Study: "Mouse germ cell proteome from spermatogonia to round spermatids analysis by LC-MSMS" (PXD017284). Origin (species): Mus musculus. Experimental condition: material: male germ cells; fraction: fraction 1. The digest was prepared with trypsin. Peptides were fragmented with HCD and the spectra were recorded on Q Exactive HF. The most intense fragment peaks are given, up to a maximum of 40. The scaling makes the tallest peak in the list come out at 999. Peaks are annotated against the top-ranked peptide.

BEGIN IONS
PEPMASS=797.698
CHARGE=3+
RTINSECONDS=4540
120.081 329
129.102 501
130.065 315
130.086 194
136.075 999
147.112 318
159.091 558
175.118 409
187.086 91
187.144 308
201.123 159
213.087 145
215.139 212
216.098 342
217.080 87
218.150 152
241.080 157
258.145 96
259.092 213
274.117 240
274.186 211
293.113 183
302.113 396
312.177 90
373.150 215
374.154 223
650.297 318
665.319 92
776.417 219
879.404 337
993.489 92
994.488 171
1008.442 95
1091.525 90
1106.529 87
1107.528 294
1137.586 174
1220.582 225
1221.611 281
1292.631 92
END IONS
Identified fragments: 136.075 -> imm(Y), 159.091 -> imm(W), 129.102 -> y1-H2O, 879.404 -> y8, 147.112 -> y1, 650.297 -> y6, 1220.582 -> b9, 776.417 -> b6, 130.086 -> y1-NH3, 201.123 -> y2-NH3, 218.150 -> y2, 258.145 -> b2, 1008.442 -> y9
Call: KELYELWEEYETQSSEEAK
P(correct): 99%
Modified residues: none
Formula: C106H155N23O40
Calculated monoisotopic mass: 2390.0802 Da
Bond coverage: 8 of 18
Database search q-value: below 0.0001
Source protein: 5'-deoxynucleotidase HDDC2 (Hddc2, Q3SXD3)
Residues: 114-132
Protein's organism: Mus musculus
Observed mass: 2390.072 Da
Residues whose order the peaks leave open: K1-E2, L3-L6, W7-E9, T12-Q13, S14-E17